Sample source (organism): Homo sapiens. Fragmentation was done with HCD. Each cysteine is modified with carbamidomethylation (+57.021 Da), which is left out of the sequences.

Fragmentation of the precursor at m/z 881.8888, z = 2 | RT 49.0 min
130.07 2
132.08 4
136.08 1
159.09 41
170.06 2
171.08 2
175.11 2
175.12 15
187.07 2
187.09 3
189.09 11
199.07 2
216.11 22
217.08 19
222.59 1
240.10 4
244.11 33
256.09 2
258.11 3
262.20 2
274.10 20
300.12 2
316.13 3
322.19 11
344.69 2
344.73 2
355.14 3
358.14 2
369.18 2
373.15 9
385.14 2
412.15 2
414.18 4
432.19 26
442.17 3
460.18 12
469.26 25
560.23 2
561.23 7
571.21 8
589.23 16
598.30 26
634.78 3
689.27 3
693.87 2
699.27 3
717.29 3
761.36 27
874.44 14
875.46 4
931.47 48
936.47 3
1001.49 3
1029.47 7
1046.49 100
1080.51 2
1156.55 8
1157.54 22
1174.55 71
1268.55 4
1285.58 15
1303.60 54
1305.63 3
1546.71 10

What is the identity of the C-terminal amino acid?
The residue is arginine (R).

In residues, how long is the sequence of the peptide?
Length: 14 residues.

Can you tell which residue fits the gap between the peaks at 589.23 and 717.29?
With a residue mass of 128.06, glutamine (Q) matches the gap of 128.06.

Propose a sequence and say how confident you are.
SEGWEQN(deam)GLYEFFR, high, 99%

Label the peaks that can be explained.
  136.08 imm. Y
  159.09 imm. W
  175.12 y1
  187.07 internal-EG
  189.09 a2
  199.07 b2-H2O
  216.11 internal-GW-CO
  217.08 b2
  240.10 internal-EQ-H2O
  244.11 internal-GW
  256.09 b3-H2O
  258.11 internal-EQ
  274.10 b3
  316.13 internal-WE
  322.19 y2
  355.14 internal-EGW-H2O
  373.15 internal-EGW
  432.19 a4
  442.17 b4-H2O
  460.18 b4
  469.26 y3
  561.23 a5
  571.21 b5-H2O
  589.23 b5
  598.30 y4
  699.27 b6-H2O
  717.29 b6
  761.36 y5
  874.44 y6
  931.47 y7
  1029.47 y8-NH3
  1046.49 y8
  1156.55 y9-H2O
  1157.54 y9-NH3
  1174.55 y9
  1285.58 y10-H2O
  1303.60 y10
  1546.71 y12

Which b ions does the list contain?
b2, b3, b4, b5 and b6.

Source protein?
Calcium homeostasis endoplasmic reticulum protein (CHERP, Q8IWX8), residues 705 to 718.